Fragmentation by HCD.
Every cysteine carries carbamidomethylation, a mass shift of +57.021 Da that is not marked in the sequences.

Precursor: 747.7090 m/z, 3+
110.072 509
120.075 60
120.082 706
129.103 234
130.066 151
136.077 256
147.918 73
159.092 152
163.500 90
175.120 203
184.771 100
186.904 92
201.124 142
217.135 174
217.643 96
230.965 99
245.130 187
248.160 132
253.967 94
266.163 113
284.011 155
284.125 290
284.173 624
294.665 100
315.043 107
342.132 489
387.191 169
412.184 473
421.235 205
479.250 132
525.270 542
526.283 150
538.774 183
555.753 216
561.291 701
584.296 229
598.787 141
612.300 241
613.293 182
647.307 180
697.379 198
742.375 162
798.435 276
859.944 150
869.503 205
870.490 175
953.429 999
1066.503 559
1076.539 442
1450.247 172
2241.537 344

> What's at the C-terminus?
Residue: lysine (K).

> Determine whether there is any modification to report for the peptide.
No, there is none to report.

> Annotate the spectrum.
284.173: y2 +HK
421.235: y3 +H
584.296: y4 +Y
697.379: y5 +I
798.435: y6 +T
1076.539: y8 +FM
538.774: y8(2+)
284.125: b3 +PGE
412.184: b4 +Q
525.270: b5 +I
612.300: b6 +S
953.429: b9 +PED
1066.503: b10 +I
129.103: y1-18
266.163: y2-18
201.124: internal IS
342.132: internal PED
110.072: immonium H
120.082: immonium F
136.077: immonium Y

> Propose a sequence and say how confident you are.
1. PGEQISPEDIVFMTIYHHK | 99%

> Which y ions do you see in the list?
y2, y3, y4, y5, y6 and y8.